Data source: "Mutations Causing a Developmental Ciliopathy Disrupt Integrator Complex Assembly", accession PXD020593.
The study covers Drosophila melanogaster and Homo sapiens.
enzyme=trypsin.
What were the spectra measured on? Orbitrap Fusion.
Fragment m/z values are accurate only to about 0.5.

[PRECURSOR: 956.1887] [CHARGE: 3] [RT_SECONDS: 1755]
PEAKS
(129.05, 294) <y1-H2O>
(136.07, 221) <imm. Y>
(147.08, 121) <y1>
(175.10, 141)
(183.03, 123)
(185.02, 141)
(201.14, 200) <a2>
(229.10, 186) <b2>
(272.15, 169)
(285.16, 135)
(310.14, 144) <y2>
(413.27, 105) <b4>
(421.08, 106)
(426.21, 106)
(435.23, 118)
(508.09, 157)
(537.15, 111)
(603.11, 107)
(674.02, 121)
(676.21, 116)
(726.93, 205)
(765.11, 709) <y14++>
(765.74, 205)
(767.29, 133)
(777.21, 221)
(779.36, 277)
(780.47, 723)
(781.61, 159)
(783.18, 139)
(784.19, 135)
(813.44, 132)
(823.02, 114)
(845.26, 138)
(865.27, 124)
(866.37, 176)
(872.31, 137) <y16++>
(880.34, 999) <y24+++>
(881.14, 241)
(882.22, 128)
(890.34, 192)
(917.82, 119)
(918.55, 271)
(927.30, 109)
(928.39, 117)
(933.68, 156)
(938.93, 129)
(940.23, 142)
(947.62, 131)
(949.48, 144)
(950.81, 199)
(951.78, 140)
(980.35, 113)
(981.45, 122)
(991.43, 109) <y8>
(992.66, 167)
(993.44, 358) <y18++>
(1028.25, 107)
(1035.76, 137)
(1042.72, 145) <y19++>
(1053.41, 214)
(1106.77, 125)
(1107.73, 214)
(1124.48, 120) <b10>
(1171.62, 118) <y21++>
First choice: DLPSIKEVIEVDPSAGPKPLTIQEYK (good)
Mods: none; Molecular formula: C130H212N30O42; Mass error: +2.3 ppm; Bond coverage: 10 of 25; Species: Drosophila melanogaster; Observed mass: 2865.544 Da; Stretches of unproven order: D1-L2, P3-S4, K6-E7, I9-E10, V11-D12, P13-K18, P19-E24